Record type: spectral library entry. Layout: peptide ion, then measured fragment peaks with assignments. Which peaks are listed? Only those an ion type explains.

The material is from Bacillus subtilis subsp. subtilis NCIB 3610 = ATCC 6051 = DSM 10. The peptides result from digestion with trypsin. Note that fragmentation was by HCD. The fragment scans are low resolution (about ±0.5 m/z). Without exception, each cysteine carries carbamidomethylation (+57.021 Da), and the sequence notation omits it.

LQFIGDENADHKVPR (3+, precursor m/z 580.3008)
242.15 91 b(2)
272.20 70 y(2)
371.11 33 y(3)
389.24 24 b(3)
468.93 22 y(8)^2
499.19 30 y(4)
533.51 32 y(9)^2
574.43 13 precursor-H2O^3
619.46 100 y(11)^2
636.23 44 y(5)
637.21 19 y(5) iso1
675.99 53 y(12)^2
749.54 72 y(13)^2
751.38 22 y(6)
How sure: 99%

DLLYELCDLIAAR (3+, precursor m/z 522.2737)
201.07 100 a(2)
229.11 90 b(2)
246.12 22 y(2)
317.24 78 y(3)
342.23 59 b(3)
374.14 17 b(6)^2
430.24 98 y(4)
431.22 28 y(4) iso1
543.18 32 y(5)
634.24 48 b(5)
658.29 60 y(6)
818.29 44 y(7)
931.58 51 y(8)
How sure: 99%

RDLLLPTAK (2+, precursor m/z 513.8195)
201.10 6 y(2)-NH3
218.15 35 y(2)
244.08 3 a(2)
272.12 16 b(2)
319.23 6 y(3)
368.09 4 b(3)-NH3
385.27 26 b(3)
398.25 10 y(4)-H2O
416.22 37 y(4)
417.23 4 y(4) iso1
481.25 5 b(4)-NH3
504.99 38 precursor-H2O^2
529.28 4 y(5)
583.36 29 a(5)
611.30 100 b(5)
624.31 5 y(6)-H2O
781.41 14 a(7)
791.41 16 b(7)-H2O
792.54 6 b(7)-H2O iso1
809.37 25 b(7)
810.50 7 b(7) iso1
852.51 20 y(8)-H2O or a(8)
870.56 3 y(8)
880.45 22 b(8)
881.49 9 b(8) iso1
How sure: 99%

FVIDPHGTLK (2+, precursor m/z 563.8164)
219.17 100 a(2)
247.15 41 b(2)
278.14 7 y(5)^2
326.75 24 y(6)^2
418.19 22 y(4)
440.85 15 y(8)^2
634.31 13 y(6)-H2O
652.34 97 y(6)
653.38 18 y(6) iso1
767.33 19 y(7)
768.35 7 y(7) iso1
880.40 47 y(8)
881.52 16 y(8) iso1
How sure: 98%

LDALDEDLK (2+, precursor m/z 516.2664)
201.06 47 a(2)
211.13 4 b(2)-H2O
229.15 100 b(2)
243.10 6 y(2)-NH3
260.18 39 y(2)
272.13 6 a(3)
282.14 6 b(3)-H2O
300.20 38 b(3)
357.11 5 y(3)-H2O
375.13 18 y(3)
385.20 8 a(4)
504.23 22 y(4)
505.20 4 y(4) iso1
619.21 54 y(5)
620.25 9 y(5) iso1
657.18 5 b(6)
732.28 36 y(6)
733.29 11 y(6) iso1
772.25 5 b(7)
803.34 93 y(7)
804.32 52 y(7) iso1
900.44 6 y(8)-H2O
918.34 69 y(8)
919.39 46 y(8) iso1
How sure: 99%